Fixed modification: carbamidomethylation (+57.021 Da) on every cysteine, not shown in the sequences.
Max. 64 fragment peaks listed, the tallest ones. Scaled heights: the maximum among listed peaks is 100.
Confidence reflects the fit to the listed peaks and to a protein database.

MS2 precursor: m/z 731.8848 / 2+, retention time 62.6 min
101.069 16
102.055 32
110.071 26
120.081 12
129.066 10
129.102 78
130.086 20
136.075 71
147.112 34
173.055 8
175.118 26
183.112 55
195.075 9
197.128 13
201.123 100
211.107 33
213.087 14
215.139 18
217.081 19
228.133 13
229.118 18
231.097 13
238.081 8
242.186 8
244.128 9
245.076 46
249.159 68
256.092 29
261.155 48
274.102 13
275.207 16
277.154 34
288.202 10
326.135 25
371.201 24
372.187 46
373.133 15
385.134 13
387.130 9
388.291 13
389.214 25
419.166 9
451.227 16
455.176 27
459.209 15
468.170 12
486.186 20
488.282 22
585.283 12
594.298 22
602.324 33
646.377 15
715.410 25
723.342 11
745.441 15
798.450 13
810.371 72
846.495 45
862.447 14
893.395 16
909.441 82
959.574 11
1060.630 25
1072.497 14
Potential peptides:
1) DGTETITVEELKK: almost certain, 99%
Modified residues: none | Chemical formula: C62H107N15O25 | Monoisotopic mass: 1461.7563 Da | Error: -0.8 ppm | Cleavages seen: 10 of 12 | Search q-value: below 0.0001 | Protein's organism: Schistosoma mansoni | Precursor neutral mass: 1461.755 Da | Order taken from the database: D1-G2
Fragment assignments:
Imm-E	102.055
y1-H2O	129.102
y1-NH3	130.086
y1	147.112
b2	173.055
b3-H2O	256.092
b3	274.102
y2	275.207
b4-H2O	385.134
y3	388.291
b5-H2O	486.186
y5	646.377
y6	745.441
y7	846.495
y8	959.574
y9	1060.630
Probable co-eluting peptide: EVDEQM(ox)LNVQNK (2+, m/z 731.85): b2 229.118, y2 261.155, y3 389.214, y4 488.282, y5 602.324, y6 715.410, y7 862.447

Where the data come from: Origin (species): Schistosoma mansoni. Recorded for this sample: material: male posterior third (back end); time: adult, 45 days after mouse infection; sex: male. The peptides come from proteins digested with trypsin.